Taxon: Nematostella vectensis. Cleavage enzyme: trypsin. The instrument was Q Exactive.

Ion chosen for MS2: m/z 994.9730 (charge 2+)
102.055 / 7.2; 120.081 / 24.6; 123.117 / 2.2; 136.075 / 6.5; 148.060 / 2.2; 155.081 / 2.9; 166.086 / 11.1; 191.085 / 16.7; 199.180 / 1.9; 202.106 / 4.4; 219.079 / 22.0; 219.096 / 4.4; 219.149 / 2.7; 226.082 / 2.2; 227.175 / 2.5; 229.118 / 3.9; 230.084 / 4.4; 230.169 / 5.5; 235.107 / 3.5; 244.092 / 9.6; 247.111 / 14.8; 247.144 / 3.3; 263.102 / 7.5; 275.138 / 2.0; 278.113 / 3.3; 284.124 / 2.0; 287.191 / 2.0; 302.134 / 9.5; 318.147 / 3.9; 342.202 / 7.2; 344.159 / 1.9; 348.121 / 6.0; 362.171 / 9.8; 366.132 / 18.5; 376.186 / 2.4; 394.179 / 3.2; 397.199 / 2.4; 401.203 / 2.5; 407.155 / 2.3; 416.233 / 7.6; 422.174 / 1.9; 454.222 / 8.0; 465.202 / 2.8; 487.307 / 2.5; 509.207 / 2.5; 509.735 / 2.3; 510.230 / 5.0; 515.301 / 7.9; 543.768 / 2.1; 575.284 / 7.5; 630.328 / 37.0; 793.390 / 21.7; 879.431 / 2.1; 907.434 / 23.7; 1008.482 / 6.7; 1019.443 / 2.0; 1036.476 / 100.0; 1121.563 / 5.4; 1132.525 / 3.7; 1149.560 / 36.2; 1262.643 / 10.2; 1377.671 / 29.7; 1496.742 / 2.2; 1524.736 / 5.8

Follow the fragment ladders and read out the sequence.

The neutral mass calculated from the precursor m/z 994.9730 and charge 2+ is 1987.931 Da.

y ladder (C-terminus first), start = water + proton (19.018):
y1 148.060: +129.042 = E
y2 219.096: +71.036 = A
y3 366.132: +147.036 = M(+15.99)
y4 465.202: +99.070 = V
The gap from the last y ion to the whole peptide (MH+) is 1523.74, which corresponds to a gap that this step does not resolve

b ions, from the N-terminus, starting at a proton (1.007):
b1 287.191: +286.184 = G with the terminal +229.16
b2 416.233: +129.042 = E
b3 515.301: +99.068 = V
b4 630.328: +115.027 = D
b5 793.390: +163.062 = Y
b6 907.434: +114.044 = N
b7 1036.476: +129.042 = E
b8 1149.560: +113.084 = L/I
b9 1262.643: +113.083 = L/I
b10 1377.671: +115.028 = D
b11 1524.736: +147.065 = F

The assignment is [+229.1629]-GEVDYNELIDFVM[+15.9949]AE, and calculation gives its mass as 1987.929 Da. The ladders do not distinguish L from I.

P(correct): 0.99
Peaks accounted for: 102.055 -> imm E, 120.081 -> imm F, 136.075 -> imm Y, 148.060 -> y1+, 191.085 -> int(M[+15.9949]A-CO), 199.180 -> int(LI-CO), 219.079 -> int(M[+15.9949]A), 219.096 -> y2+, 219.149 -> int(FV-CO), 226.082 -> int(NE-H2O), 227.175 -> int(LI), 229.118 -> int(EV), 230.169 -> whole tag, 235.107 -> int(DF-CO), 244.092 -> int(NE), 247.111 -> int(VM[+15.9949]), 247.144 -> int(FV), 263.102 -> int(DF), 278.113 -> int(YN), 287.191 -> b1+, 302.134 -> y3-CH4SO+, 318.147 -> int(VM[+15.9949]A), 342.202 -> int(LID), 348.121 -> y3-H2O+, 362.171 -> int(DFV), 366.132 -> y3+, 376.186 -> int(IDF), 394.179 -> int(FVM[+15.9949]), 401.203 -> y4-CH4SO+, 407.155 -> int(YNE), 416.233 -> b2+, 465.202 -> y4+, 487.307 -> a3+, 509.207 -> int(DFVM[+15.9949]), 515.301 -> b3+, 630.328 -> b4+, 793.390 -> b5+, 907.434 -> b6+, 1008.482 -> a7+, 1019.443 -> b7-NH3+, 1036.476 -> b7+, 1121.563 -> a8+, 1132.525 -> b8-NH3+, 1149.560 -> b8+, 1262.643 -> b9+, 1377.671 -> b10+, 1496.742 -> a11+, 1524.736 -> b11+